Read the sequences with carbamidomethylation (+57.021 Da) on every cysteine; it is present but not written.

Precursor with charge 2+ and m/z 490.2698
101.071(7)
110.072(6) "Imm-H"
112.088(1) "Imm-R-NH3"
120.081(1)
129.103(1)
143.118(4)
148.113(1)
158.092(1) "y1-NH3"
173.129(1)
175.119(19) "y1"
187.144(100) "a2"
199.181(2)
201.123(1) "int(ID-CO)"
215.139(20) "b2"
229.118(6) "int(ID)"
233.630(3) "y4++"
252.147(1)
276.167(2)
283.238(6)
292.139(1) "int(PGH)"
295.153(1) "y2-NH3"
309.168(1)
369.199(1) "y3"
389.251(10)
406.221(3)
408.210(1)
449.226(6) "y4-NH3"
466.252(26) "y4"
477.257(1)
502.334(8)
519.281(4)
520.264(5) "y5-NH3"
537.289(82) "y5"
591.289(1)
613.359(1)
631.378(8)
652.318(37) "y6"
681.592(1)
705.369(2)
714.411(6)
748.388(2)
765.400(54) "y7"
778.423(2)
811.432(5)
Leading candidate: TIIDAPGHR
Conf.: confident, 99%
Modifications: none; Chemical formula: C42H70N14O13; Calculated monoisotopic mass: 978.5247 Da; Error: +0.4 ppm; Share of listed intensity explained: 81%; Residues whose order the peaks leave open: T1-I2, G7-H8

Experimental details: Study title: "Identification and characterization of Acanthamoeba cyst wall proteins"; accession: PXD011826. The sample was sourced from Acanthamoeba castellanii str. Neff. Experimental condition: strain: Neff; material: purified mature cyst walls. Proteolysis: trypsin.